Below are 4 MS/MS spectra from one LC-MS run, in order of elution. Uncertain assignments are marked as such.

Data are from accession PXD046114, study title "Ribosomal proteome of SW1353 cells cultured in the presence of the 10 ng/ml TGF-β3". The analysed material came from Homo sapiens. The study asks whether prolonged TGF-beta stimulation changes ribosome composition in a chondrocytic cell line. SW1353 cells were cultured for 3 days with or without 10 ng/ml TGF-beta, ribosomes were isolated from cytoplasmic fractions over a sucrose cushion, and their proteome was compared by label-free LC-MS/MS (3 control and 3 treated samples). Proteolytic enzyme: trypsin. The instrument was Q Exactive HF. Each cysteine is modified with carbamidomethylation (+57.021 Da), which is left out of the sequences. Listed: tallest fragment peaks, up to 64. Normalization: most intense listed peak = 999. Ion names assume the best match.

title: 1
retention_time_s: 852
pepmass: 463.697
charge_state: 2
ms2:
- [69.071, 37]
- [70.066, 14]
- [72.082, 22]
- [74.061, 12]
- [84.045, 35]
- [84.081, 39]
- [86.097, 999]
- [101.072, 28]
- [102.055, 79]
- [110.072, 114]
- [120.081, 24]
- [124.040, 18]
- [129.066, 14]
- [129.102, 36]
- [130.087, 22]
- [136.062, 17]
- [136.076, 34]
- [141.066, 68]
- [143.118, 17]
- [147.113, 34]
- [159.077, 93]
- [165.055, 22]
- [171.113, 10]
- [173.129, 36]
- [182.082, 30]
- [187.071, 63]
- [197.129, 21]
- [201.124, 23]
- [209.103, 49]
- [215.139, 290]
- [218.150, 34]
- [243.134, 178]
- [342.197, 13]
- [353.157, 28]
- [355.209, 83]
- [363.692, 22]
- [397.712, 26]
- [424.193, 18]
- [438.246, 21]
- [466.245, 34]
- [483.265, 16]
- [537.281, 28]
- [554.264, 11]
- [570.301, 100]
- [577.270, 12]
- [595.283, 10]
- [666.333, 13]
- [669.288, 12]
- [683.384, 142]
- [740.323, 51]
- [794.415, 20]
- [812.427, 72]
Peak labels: 182.082 is y1; 554.264 is y4; 669.288 is y5; 740.323 is y6; 187.071 is b2; 159.077 is a2; 74.061 is T immonium; 84.045 is E-H2O immonium; 102.055 is E immonium; 136.076 is Y immonium
Peptide: GEADRDTY (0.75) / none of these (0.25)

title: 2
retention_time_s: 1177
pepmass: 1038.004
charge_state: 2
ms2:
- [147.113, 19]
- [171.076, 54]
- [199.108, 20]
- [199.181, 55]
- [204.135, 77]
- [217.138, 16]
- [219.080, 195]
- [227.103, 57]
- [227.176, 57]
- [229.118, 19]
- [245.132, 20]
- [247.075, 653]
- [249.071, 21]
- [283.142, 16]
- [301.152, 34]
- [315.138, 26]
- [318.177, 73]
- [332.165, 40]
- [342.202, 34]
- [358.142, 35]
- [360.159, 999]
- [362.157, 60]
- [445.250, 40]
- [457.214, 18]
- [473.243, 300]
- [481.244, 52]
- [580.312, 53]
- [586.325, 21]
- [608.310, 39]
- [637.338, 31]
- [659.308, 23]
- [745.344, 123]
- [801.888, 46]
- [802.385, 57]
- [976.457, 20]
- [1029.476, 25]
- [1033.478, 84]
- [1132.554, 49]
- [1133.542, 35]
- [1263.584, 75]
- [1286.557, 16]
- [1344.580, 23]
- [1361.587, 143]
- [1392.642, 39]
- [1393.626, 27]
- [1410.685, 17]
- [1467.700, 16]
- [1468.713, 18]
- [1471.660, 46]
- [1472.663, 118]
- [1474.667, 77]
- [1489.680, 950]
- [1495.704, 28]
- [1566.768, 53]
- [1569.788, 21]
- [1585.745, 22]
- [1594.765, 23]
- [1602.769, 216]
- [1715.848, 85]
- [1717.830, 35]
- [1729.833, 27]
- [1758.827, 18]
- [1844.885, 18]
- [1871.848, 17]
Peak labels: no ion series assigned
Peptide: unknown

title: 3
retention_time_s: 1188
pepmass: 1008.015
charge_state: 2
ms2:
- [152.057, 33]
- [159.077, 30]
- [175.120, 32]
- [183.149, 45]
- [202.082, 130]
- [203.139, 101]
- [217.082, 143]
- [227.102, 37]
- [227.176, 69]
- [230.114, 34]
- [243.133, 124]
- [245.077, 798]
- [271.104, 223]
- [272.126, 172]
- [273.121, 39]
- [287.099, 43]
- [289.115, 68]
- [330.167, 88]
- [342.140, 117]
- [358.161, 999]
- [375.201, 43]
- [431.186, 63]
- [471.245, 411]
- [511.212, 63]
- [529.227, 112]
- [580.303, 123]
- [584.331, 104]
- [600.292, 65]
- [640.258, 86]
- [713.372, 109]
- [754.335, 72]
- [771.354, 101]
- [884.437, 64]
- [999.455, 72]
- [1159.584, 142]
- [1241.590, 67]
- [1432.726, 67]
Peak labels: 203.139 is y2; 245.077 is b2; 358.161 is b3; 471.245 is b4; 584.331 is b5; 713.372 is b6; 884.437 is b8; 1241.590 is b11; 217.082 is a2; 330.167 is a3; 159.077 is int(SA); 202.082 is int(SN); 227.176 is int(LI); 230.114 is int(SAA); 243.133 is int(EL); 271.104 is int(SNS-H2O); 273.121 is int(NSA); 287.099 is int(GND); 289.115 is int(SNS)
Peptide: DELILEGNDIELVSNSAAL (0.99)
Molecular formula: C86H143N21O34
Explained intensity: 72%
Bonds covered: 8 of 18

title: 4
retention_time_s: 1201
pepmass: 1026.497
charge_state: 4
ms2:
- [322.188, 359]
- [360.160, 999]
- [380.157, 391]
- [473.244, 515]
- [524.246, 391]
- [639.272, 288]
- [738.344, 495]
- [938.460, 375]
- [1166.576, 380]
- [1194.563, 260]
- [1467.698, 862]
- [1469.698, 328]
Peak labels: 322.188 is y2; 524.246 is y4; 639.272 is y5; 738.344 is y6; 938.460 is y8; 1166.576 is y10
Peptide: EQGTVPGFIGFGTSQSDLGYVPAIQGAEEIDSLVDSDFR at M+1 (0.60) / none of these (0.40)